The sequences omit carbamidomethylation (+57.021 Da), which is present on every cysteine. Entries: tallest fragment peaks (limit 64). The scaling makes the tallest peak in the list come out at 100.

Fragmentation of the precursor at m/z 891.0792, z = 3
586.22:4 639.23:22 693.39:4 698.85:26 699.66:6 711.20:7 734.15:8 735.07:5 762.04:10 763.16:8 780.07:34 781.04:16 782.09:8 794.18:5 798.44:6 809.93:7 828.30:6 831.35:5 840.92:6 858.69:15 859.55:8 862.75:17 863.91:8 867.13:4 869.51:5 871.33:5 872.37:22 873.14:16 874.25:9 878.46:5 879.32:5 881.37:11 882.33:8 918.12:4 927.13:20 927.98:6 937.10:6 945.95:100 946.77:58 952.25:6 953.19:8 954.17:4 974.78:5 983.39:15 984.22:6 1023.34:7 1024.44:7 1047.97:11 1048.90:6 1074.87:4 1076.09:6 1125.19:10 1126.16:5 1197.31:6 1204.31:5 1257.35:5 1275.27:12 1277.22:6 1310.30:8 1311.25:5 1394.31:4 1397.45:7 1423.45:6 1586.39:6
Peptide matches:
* STDTTAELQEQAPENEPITEDPQK, 90%
PTMs: none
Molecular formula: C110H175N29O48
Calculated mass: 2670.2144 Da
Bond coverage: 6 of 23
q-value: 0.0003
Taxon: Ceratopteris richardii
Stretches of unproven order: S1-A6, Q11-A12, P13-K24
Peak labels: {"y12++": 698.85, "y14++": 798.44, "y15++": 862.75, "y16++": 927.13, "y17++": 983.39, "y18++": 1047.97, "y20-H2O++": 1125.19}

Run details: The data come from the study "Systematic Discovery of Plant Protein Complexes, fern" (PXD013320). Organism: Ceratopteris richardii. Native protein complexes of fern (Ceratopteris richardii) frond extract were separated by size exclusion chromatography to profile co-fractionating proteins. Runs are consecutive fractions of a single separation, with no treatment comparison. The sample: run type: fraction series; material: frond extract; extract: native extract, size exclusion chromatography. The proteins had been digested by trypsin. Measurements were performed with Orbitrap Fusion as the instrument. Fragment masses are of low resolution, good to about 0.5 m/z.